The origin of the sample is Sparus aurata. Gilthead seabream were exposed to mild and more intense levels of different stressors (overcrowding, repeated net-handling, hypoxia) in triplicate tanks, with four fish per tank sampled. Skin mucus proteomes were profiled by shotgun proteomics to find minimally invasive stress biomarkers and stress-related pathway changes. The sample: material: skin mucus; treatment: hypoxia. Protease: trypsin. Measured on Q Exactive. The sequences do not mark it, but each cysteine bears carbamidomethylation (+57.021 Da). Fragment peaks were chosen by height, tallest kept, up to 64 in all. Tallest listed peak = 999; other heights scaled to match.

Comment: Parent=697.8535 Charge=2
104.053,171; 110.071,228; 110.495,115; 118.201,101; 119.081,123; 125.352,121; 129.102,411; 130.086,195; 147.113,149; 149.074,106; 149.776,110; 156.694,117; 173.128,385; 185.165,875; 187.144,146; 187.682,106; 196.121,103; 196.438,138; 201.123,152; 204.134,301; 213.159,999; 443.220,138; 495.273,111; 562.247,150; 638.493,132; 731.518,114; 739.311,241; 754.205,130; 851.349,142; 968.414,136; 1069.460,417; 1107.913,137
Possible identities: {"VLLTTQGTDMMGK": "99%"}
Mods: none
Chemical formula: C58H103N15O20S2
Precursor error: -1.5 ppm
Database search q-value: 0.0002
Protein match: Cytoplasmic dynein 1 heavy chain 1 (DYNC1H1, A0A671V6I0)
Protein positions: 4326-4338
Taxon: Sparus aurata
Measured neutral mass: 1393.692 Da
Peak annotations:
104.053,171 <imm. M>; 110.071,228 <none>; 110.495,115 <none>; 118.201,101 <none>; 119.081,123 <none>; 125.352,121 <none>; 129.102,411 <y1-H2O+>; 130.086,195 <y1-NH3+>; 147.113,149 <y1+>; 149.074,106 <none>; 149.776,110 <none>; 156.694,117 <none>; 173.128,385 <none>; 185.165,875 <a2+>; 187.144,146 <none>; 187.682,106 <none>; 196.121,103 <none>; 196.438,138 <none>; 201.123,152 <none>; 204.134,301 <y2+>; 213.159,999 <b2+>; 443.220,138 <none>; 495.273,111 <none>; 562.247,150 <none>; 638.493,132 <none>; 731.518,114 <none>; 739.311,241 <y7+>; 754.205,130 <none>; 851.349,142 <none>; 968.414,136 <y9+>; 1069.460,417 <y10+>; 1107.913,137 <none>